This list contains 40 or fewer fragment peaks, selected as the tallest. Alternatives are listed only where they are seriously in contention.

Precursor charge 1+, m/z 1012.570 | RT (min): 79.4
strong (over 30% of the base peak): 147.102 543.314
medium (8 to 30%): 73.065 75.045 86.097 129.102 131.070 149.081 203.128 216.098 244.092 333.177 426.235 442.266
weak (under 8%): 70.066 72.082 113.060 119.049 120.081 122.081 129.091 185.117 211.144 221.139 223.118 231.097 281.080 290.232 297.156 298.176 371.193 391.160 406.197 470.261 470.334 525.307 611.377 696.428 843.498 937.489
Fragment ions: {"333.177": "y3 +SQV", "543.314": "y5 +PL", "371.193": "b4", "470.261": "b5 +V", "525.307": "y5-H2O", "442.266": "a5", "298.176": "int(PLS)", "426.235": "int(PLSQ)", "70.066": "imm. P", "72.082": "imm. V", "86.097": "imm. L/I"}
Best hit: AELGVPLSQV
Posterior probability: 90%
Modifications: none
Share of listed intensity explained: 40%
Backbone bonds with an ion: 3 of 9
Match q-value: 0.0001
Protein's organism: Homo sapiens
Measured neutral mass: 1011.563 Da

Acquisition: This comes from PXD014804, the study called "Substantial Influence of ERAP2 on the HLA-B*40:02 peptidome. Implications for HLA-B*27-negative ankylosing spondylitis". Sample species: Homo sapiens. Sample conditions: strain: HMy2.C1R transfected with HLA-B*40:02; material: B lymphoblastoid cells; extract: HLA class I-bound peptides (W6/32 immunoaffinity, acid elution). The peptides under study were measured in the absence of a protease digestion step. The fragmentation method was HCD, and the measurements were made on Q Exactive.